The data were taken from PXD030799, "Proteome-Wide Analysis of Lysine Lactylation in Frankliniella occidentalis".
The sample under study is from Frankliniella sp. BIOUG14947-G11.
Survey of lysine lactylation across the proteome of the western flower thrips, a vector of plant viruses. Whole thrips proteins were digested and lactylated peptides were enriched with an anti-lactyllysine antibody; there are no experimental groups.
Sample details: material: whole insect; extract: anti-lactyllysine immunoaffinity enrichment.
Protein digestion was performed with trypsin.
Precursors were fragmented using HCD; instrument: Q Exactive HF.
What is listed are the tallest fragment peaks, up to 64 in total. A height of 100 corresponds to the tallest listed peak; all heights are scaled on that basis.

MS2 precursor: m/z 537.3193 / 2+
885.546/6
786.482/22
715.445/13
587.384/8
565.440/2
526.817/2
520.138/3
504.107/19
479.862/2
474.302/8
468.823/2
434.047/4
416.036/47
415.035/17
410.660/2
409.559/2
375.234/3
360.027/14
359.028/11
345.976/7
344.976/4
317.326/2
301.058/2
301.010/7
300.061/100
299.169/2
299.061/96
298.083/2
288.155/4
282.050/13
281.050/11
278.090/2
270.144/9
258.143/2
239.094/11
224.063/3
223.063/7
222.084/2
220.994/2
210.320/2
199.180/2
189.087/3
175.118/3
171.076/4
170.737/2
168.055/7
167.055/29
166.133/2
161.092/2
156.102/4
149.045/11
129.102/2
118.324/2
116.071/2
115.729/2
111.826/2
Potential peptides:
  STVAQIVK(+72.02)R [very likely]
Modified residues: lactylation on K8
Theoretical neutral mass: 1072.6241 Da
Precursor mass error: -0.0 ppm
Source protein: ATP synthase subunit alpha (LOC113206634, A0A482JNV8)
Observed mass: 1072.624 Da
Order not shown by the fragments: S1-T2
Fragment assignments: y1 (175.118); y2 (375.234); y3 (474.302); y4 (587.384); y5 (715.445); y6 (786.482); y7 (885.546); b2 (189.087); b3 (288.155); b2-H2O (171.076); b3-H2O (270.144); a2 (161.092)